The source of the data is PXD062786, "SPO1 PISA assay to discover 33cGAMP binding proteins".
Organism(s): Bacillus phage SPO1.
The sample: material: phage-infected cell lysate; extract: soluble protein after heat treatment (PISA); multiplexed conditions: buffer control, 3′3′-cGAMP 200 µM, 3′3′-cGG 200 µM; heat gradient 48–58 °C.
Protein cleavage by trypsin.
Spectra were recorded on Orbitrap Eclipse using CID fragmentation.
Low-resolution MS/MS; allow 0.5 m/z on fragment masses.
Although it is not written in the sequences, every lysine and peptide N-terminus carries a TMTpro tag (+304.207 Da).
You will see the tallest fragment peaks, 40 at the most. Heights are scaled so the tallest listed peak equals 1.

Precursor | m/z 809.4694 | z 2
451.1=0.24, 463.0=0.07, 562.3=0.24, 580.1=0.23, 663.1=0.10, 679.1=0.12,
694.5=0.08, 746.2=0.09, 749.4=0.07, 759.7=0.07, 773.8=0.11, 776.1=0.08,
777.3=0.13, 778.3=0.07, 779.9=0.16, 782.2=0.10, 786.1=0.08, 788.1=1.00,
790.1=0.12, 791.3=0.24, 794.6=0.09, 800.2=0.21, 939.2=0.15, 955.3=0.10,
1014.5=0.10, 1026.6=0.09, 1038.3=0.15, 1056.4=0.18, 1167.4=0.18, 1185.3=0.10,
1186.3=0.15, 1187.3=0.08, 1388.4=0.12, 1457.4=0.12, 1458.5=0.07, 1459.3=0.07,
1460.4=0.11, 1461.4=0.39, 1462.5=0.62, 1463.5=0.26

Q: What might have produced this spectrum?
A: GTVTFEVEK
Assignment confidence: almost certain
Next best: n/a

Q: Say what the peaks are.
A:
m/z 451.1: y1
m/z 463.0: b2
m/z 562.3: b3
m/z 580.1: y2
m/z 663.1: b4
m/z 679.1: y3
m/z 791.3: y4-NH3
m/z 800.2: p-H2O^2
m/z 939.2: b6
m/z 955.3: y5
m/z 1038.3: b7
m/z 1056.4: y6
m/z 1167.4: b8

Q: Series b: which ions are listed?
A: b2, b3, b4, b6, b7 and b8.

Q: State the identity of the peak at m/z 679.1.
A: The ion y3 gives the peak at m/z 679.1; it corresponds to the last 3 residues (VEK), charge 1+.